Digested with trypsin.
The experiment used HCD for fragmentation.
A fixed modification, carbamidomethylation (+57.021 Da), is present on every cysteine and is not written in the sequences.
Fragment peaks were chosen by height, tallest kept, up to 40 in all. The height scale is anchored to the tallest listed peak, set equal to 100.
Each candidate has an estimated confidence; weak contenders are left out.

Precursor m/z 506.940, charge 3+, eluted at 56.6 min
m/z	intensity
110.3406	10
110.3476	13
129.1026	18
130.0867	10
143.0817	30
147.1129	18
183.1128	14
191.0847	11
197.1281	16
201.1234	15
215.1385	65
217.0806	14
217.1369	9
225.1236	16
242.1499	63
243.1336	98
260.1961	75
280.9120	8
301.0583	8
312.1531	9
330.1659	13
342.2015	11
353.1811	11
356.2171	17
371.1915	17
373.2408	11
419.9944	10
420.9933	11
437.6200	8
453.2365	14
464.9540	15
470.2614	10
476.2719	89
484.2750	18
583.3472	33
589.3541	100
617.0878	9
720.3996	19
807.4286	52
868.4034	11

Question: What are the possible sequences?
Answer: LELQVESMLSEIK, confident

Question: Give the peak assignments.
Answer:
| m/z | ion |
|---|---|
| 129.1026 | y1-H2O |
| 130.0867 | y1-NH3 |
| 147.1129 | y1 |
| 183.1128 | internal LS-H2O |
| 201.1234 | internal LS |
| 215.1385 | a2 |
| 217.0806 | internal ES |
| 225.1236 | b2-H2O |
| 242.1499 | internal LQ |
| 243.1336 | b2 |
| 260.1961 | y2 |
| 312.1531 | internal LSE-H2O |
| 330.1659 | internal LSE |
| 353.1811 | internal ELQ-H2O |
| 356.2171 | b3 |
| 371.1915 | internal ELQ |
| 470.2614 | internal ELQV |
| 476.2719 | y4 |
| 484.2750 | b4 |
| 583.3472 | b5 |
| 589.3541 | y5 |
| 720.3996 | y6 |
| 807.4286 | y7 |